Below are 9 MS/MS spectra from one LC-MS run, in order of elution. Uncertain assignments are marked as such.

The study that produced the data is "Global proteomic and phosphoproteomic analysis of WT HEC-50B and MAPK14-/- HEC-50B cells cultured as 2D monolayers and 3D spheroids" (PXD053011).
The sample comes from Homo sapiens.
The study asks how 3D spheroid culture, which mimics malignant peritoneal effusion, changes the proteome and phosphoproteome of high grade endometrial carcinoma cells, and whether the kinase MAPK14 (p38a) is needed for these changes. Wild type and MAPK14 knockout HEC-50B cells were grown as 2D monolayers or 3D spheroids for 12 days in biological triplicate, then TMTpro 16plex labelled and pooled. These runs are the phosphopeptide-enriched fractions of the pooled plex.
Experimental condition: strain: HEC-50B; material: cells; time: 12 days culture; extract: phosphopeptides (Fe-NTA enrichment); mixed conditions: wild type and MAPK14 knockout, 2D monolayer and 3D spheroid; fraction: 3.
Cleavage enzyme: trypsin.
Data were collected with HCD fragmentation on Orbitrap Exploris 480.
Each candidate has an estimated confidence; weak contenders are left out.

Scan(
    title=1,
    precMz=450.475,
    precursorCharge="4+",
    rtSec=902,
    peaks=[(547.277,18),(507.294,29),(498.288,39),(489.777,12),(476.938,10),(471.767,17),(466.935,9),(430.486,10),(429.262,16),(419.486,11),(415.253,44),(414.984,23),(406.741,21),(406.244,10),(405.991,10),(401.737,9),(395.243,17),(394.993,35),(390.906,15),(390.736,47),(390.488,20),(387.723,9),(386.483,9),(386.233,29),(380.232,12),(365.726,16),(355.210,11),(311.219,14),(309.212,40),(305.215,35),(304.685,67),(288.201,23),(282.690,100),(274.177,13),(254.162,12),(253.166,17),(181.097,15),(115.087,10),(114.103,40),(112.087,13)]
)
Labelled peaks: nothing assigned
Sequence: none found

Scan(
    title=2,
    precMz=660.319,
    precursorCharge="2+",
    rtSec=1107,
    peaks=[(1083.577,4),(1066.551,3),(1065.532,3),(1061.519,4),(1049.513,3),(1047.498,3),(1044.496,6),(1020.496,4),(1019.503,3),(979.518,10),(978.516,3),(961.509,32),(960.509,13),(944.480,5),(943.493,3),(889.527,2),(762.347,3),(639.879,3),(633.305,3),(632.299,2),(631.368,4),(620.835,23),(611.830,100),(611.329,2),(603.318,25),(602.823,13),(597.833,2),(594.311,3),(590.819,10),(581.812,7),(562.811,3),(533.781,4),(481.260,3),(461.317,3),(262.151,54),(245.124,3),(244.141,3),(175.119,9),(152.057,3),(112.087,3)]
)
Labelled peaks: y1 (175.119) | y2 (262.151) | b1 (461.317) | y2-H2O (244.141) | y2-NH3 (245.124) | y6-H3PO4 (632.299) | b6-H3PO4 (960.509) | parent-H3PO4 2+ (611.329) | imm R-NH3 (112.087)
Sequence: [+304.2071]-RES[+79.9663]SVDSR - uncertain, 40%; else [+304.2071]-RESS[+79.9663]VDSR - outside chance, 35%

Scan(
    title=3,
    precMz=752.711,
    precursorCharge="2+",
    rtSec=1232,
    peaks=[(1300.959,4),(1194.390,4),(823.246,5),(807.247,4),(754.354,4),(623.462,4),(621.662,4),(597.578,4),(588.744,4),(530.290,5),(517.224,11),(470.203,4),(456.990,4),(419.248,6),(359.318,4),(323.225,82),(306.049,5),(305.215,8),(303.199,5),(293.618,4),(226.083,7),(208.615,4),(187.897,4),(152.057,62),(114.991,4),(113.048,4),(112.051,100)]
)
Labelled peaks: nothing assigned
Sequence: no peptide assigned

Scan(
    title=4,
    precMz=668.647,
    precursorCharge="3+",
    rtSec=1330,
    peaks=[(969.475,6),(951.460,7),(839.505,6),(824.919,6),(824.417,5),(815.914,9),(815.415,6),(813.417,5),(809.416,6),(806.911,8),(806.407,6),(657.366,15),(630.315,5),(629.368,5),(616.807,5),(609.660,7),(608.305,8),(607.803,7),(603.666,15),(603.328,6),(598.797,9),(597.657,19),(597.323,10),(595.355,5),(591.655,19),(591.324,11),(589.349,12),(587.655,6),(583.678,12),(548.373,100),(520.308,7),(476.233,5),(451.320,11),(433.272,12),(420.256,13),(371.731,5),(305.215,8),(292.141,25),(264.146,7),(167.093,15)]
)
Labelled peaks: b3 (520.308) | b4 (657.366) | b6-H2O (813.417) | a4 (629.368) | tag ion (305.215)
Sequence: [+304.2071]-SGAHSSAS[+79.9663]PPRS[+79.9663]RSR - outside chance, 10%; else [+304.2071]-SGAHSS[+79.9663]AS[+79.9663]PPRSRSR - outside chance, 10%; else [+304.2071]-SGAHSSAS[+79.9663]PPRSRS[+79.9663]R - outside chance, 10%; else [+304.2071]-SGAHS[+79.9663]SAS[+79.9663]PPRSRSR - outside chance, 5%

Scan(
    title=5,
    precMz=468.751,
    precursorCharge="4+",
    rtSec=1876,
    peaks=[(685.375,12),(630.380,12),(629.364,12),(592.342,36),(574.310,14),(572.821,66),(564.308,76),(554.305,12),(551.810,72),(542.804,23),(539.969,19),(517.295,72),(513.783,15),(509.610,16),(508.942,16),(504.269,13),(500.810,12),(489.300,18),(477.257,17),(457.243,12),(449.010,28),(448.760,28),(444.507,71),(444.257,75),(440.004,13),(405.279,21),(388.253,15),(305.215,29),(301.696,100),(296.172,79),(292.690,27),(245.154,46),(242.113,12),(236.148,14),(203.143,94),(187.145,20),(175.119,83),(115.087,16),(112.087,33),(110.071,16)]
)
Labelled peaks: nothing assigned
Sequence: unidentified

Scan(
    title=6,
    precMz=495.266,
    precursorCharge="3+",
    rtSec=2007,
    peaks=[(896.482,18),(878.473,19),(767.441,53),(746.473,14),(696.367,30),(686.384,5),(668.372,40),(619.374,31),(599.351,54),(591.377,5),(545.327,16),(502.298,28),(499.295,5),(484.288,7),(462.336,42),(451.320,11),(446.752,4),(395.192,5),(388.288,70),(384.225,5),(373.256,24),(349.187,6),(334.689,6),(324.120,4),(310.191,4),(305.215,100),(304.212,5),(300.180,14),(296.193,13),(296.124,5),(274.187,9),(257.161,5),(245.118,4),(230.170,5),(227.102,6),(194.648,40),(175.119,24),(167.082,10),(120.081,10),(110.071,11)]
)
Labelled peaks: nothing assigned
Sequence: none found

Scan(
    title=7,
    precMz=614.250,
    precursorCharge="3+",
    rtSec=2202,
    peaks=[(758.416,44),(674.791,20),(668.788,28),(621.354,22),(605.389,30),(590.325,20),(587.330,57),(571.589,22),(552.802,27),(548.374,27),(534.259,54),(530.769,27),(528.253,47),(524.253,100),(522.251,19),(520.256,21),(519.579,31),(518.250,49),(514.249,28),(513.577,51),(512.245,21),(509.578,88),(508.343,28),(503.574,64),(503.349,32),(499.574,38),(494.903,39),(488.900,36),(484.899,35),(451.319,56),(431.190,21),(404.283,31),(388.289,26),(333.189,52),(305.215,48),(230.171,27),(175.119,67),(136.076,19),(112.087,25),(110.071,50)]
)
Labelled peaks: nothing assigned
Sequence: no peptide assigned

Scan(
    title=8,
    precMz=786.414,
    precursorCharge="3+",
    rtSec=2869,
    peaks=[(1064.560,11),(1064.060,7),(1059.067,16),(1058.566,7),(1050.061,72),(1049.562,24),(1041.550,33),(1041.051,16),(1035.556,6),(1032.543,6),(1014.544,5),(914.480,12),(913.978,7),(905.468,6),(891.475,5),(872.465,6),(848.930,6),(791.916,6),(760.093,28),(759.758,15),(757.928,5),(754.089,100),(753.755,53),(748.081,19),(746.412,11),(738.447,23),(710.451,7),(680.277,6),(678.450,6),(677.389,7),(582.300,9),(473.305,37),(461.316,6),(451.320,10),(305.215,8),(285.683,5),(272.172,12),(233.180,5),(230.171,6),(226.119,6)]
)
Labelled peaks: y1 (451.320) | y3 (678.450) | b1 (461.316) | b3 (677.389) | b4-H3PO4 (746.412) | b6-H3PO4 (1049.562) | parent-H3PO4 3+ (753.755) | tag ion (305.215) | parent-H3PO4 3+ 13C (754.089)
Sequence: [+304.2071]-RSES[+79.9663]FRFQQENLK[+304.2071] - favoured, 70%; else [+304.2071]-RS[+79.9663]ESFRFQQENLK[+304.2071] - outside chance, 10%

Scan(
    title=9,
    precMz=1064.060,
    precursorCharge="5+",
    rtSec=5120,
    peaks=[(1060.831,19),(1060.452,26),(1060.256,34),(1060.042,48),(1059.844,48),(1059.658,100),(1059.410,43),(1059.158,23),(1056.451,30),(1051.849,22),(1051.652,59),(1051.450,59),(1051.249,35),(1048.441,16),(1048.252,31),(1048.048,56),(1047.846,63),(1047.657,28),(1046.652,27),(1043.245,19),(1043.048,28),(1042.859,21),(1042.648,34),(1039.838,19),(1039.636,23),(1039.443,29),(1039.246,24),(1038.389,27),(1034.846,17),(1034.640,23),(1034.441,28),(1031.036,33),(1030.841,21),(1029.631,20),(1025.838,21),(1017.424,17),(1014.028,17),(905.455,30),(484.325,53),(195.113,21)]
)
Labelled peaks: nothing assigned
Sequence: none found